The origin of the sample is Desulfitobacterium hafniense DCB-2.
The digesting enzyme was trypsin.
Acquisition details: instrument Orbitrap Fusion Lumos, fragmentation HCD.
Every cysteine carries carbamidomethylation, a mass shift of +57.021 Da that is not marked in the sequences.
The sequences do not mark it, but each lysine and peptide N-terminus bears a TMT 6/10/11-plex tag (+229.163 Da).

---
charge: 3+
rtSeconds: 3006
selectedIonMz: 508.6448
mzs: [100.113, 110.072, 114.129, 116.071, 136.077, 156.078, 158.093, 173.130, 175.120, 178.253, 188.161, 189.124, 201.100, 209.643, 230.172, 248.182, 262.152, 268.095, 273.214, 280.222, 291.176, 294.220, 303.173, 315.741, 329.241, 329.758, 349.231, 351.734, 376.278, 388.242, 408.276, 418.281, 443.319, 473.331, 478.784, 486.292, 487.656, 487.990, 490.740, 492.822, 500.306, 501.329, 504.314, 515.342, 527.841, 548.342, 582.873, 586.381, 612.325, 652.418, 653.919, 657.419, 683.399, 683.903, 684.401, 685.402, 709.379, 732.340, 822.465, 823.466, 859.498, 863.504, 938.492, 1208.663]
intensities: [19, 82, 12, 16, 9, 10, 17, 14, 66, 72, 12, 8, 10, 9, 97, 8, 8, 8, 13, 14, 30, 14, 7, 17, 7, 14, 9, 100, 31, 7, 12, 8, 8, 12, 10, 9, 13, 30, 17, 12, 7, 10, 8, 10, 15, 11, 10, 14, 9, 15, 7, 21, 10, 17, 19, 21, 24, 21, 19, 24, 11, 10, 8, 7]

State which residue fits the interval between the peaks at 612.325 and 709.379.
The spacing comes out at 97.054. That corresponds to proline (P), residue mass 97.053.

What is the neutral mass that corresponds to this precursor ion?
It comes to 1522.913 Da, via (m/z − 1.00728) × 3.

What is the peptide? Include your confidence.
KDLPAAHSAR
Match confidence: secure

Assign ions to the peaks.
y1 175.120
y6 612.325
y7 709.379
y8 822.465
b1++ 294.220
b2++ 351.734
b3++ 408.276
b6++ 527.841
y1-NH3 158.093
H immonium 110.072
whole tag 230.172